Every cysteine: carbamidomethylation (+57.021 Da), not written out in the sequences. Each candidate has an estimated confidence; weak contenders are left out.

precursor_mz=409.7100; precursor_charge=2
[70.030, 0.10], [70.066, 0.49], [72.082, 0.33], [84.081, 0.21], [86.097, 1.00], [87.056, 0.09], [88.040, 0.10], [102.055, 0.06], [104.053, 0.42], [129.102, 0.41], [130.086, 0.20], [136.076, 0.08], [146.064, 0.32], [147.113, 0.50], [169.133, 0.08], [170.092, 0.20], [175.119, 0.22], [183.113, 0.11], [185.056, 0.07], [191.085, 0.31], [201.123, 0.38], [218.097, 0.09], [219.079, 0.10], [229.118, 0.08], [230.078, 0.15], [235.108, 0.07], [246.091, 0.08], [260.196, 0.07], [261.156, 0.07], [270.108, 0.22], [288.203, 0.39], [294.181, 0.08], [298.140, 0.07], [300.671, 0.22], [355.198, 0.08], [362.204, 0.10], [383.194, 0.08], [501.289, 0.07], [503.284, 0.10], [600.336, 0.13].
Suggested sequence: MSPGDLAK (90%)
Chemical formula: C34H59N9O12S; Monoisotopic mass: 817.4004 Da; Mass error: +6.2 ppm; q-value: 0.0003; Stretches of unproven order: M1-S2, G4-A7
Fragment matches:
mz,ion
70.07,immonium P
84.08,immonium K-NH3
86.10,immonium L/I
88.04,immonium D
104.05,immonium M
129.10,y(1)-H2O
130.09,y(1)-NH3
147.11,y(1)
191.09,a(2)
201.12,y(2)-NH3
219.08,b(2)
229.12,int. DL
270.11,int. PGD
300.67,y(6)(2+)
383.19,int. PGDL
503.28,y(5)
600.34,y(6)

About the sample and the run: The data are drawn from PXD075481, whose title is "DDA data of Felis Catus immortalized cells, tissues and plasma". Biological source: Felis catus. Sample conditions: material: brain tissue; health: healthy. Proteins were proteolysed with trypsin. MS instrument: Q Exactive HF | fragmentation: HCD.